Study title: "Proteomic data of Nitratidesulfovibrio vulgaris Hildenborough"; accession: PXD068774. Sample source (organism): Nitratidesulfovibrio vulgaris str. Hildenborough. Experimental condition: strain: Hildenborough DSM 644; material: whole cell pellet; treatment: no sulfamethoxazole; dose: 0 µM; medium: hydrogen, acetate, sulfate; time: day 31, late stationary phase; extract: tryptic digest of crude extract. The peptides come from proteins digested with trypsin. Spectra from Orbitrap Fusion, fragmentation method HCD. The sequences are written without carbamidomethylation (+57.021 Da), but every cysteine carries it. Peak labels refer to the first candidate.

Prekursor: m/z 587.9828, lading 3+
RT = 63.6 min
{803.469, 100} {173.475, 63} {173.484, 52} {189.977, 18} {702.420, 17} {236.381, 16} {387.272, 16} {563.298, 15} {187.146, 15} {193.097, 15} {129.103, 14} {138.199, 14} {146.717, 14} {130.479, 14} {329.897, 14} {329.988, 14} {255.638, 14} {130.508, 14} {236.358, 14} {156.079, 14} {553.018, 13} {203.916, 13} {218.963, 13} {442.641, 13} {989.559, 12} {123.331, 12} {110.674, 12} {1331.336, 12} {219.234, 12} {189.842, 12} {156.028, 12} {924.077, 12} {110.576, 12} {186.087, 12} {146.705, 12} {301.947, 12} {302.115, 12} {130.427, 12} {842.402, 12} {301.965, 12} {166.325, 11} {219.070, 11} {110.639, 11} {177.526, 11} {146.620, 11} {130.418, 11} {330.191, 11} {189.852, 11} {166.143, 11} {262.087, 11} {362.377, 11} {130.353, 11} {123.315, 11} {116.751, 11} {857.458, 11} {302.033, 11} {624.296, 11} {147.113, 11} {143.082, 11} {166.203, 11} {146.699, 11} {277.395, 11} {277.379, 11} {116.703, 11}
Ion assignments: y3 = 387.272 | y6 = 702.420 | y7 = 803.469 | y9 = 989.559 | b2 = 143.082 | b10-H2O = 842.402
ID: AAGTSLSGQSVTDSILVR (fairly high, 90%)
Modified residues: none
Share of listed intensity explained: 17%
Species: Nitratidesulfovibrio vulgaris
Order not shown by the fragments: G3-Q9, S10-V11, D13-I15, L16-R18